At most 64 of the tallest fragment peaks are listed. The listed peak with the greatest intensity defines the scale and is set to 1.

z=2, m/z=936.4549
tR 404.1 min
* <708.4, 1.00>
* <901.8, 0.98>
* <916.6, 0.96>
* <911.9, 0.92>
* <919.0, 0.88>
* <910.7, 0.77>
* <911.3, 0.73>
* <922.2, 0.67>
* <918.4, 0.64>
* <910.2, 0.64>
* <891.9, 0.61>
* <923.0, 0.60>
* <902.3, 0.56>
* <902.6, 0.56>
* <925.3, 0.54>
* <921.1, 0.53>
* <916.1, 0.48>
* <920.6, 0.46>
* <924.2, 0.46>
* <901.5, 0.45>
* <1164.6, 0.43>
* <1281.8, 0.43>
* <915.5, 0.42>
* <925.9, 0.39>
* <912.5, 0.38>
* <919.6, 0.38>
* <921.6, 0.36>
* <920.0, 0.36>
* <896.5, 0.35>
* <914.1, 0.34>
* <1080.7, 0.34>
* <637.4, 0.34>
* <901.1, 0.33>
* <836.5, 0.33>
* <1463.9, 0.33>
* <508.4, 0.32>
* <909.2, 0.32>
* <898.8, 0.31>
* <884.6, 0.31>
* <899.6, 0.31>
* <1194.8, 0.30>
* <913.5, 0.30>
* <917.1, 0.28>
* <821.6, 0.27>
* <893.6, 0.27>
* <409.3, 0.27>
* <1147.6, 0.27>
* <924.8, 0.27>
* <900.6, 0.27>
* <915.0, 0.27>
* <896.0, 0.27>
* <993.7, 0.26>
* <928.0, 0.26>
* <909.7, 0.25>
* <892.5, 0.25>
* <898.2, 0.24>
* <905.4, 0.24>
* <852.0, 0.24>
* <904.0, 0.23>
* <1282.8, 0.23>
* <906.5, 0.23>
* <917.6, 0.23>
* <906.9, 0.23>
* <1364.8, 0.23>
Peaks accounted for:
409.3 → y3
508.4 → y4
637.4 → y5
708.4 → y6
821.6 → y7
892.5 → y8
901.1 → y16 2+
993.7 → y9
1080.7 → y10
1147.6 → b11-NH3
1164.6 → b11
1194.8 → y11
1281.8 → y12
1282.8 → y12 M+1
1364.8 → b13
1463.9 → b14
Interpretation: AVC(cam)M(ox)ISNSTAIAEVFSR
Chance of being right: 65%
Alternative assignments: AVC(cam)M(ox)ISNTSAIAEVFSR (prob. 25%)
More than one peptide fits the precursor and some of the fragments.

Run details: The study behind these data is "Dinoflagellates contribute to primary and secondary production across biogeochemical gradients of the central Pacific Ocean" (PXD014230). The sample was digested using trypsin. The instrument in this experiment was Orbitrap Fusion. Low-resolution MS/MS; allow 0.5 m/z on fragment masses.